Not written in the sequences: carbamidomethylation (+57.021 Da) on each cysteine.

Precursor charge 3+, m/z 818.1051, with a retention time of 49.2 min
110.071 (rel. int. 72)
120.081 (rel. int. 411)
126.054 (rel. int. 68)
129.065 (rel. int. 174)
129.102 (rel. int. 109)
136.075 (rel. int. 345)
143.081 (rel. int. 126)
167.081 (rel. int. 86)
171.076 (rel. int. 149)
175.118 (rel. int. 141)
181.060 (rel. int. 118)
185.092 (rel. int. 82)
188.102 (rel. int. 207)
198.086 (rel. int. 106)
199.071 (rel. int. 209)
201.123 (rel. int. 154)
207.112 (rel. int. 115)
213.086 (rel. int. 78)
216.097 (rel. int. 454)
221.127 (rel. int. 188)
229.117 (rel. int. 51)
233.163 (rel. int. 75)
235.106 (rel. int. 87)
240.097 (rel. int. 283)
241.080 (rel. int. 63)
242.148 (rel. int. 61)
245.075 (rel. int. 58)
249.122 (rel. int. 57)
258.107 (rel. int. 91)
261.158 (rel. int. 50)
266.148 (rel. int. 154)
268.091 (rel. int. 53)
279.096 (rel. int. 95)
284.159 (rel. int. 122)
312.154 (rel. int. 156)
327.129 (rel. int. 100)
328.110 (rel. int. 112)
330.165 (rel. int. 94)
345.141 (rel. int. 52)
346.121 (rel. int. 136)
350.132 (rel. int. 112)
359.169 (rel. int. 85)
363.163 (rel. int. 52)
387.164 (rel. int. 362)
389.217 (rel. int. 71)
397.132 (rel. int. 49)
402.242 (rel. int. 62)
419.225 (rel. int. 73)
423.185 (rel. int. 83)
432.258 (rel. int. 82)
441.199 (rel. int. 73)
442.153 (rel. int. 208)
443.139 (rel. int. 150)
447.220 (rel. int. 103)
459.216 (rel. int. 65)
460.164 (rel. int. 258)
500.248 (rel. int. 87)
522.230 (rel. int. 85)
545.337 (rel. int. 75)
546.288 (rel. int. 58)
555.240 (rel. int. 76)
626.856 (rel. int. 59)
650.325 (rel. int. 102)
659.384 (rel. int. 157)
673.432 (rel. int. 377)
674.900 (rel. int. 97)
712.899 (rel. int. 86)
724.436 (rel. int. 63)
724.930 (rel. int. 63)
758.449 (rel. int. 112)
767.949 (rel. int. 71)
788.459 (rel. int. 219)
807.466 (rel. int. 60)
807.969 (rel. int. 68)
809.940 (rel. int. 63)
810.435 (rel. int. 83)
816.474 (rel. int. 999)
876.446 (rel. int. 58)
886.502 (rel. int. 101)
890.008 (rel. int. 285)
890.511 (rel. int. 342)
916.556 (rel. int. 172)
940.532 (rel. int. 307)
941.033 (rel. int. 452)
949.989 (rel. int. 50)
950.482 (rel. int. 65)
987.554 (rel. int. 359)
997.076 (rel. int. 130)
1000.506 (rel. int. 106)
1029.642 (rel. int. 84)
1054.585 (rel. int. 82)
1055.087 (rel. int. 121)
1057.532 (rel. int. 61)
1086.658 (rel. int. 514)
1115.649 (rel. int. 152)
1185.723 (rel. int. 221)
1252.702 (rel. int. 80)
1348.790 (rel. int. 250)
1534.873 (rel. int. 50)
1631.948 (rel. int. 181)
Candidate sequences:
1) NTEDITFPSVYVGLKDKLSGIR	99%
Mods: none
Calculated monoisotopic mass: 2451.3009 Da
Backbone bonds with an ion: 18 of 21
From protein: Tripartite motif-containing protein 16 (TRIM16, O95361)
Peak assignments: {"175.12": "y1", "432.26": "y4", "545.34": "y5", "673.43": "y6", "788.46": "y7", "916.56": "y8", "1029.64": "y9", "1086.66": "y10", "1185.72": "y11", "1348.79": "y12", "674.90": "y12++", "724.44": "y13++", "1534.87": "y14", "767.95": "y14++", "1631.95": "y15", "816.47": "y15++", "890.01": "y16++", "940.53": "y17++", "997.08": "y18++", "1054.59": "y19++", "216.10": "b2", "345.14": "b3", "460.16": "b4", "807.47": "y15-H2O++", "807.97": "y15-NH3++", "198.09": "b2-H2O", "199.07": "b2-NH3", "327.13": "b3-H2O", "328.11": "b3-NH3", "442.15": "b4-H2O", "443.14": "b4-NH3", "555.24": "b5-H2O", "188.10": "a2", "167.08": "int(PS-H2O)", "185.09": "int(PS)", "201.12": "int(LS)", "221.13": "int(TF-CO)", "229.12": "int(DI)", "245.08": "int(ED)", "249.12": "int(TF)", "266.15": "int(PSV-H2O)", "284.16": "int(PSV)", "312.15": "int(DIT-H2O)", "330.17": "int(DIT)", "346.12": "int(TED)", "419.23": "int(VYVG)", "447.22": "int(PSVY)", "546.29": "int(PSVYV)", "120.08": "immonium F", "136.08": "immonium Y", "890.51": "y16++ isotope", "941.03": "y17++ isotope", "1055.09": "y19++ isotope"}

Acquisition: Organism: Homo sapiens. Digestion of the proteins employed trypsin. The method of fragmentation was HCD.